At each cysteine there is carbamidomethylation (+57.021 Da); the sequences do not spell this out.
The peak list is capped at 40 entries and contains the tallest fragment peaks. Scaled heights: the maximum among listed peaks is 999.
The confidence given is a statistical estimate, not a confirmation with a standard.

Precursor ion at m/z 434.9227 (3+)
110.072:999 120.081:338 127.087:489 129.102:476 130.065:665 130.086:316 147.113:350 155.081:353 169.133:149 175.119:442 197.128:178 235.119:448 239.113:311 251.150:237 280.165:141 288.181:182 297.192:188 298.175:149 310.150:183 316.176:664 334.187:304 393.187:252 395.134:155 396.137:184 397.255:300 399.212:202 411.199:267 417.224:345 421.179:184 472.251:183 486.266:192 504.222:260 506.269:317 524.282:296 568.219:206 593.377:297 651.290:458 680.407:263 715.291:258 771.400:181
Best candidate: THATLVSPVHLK (99%)
Chemical formula: C59H99N17O16; Precursor mass error: +0.5 ppm; Bonds covered: 8 of 11; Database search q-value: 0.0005; Neutral mass: 1301.746 Da; Cleavage: one end was not made by the enzyme; Order not shown by the fragments: T1-H2, P8-V9, H10-L11
Peak annotations:
110.072  immonium H
129.102  y1-H2O
147.113  y1
506.269  b5-H2O
130.086  y1-NH3
239.113  b2
334.187  internal PVH
397.255  y3
593.377  y5
524.282  b5
411.199  b4
680.407  y6
393.187  b4-H2O
297.192  y5²⁺
310.150  b3

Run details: Proteins were digested with trypsin. Acquisition: HCD on Q Exactive HF.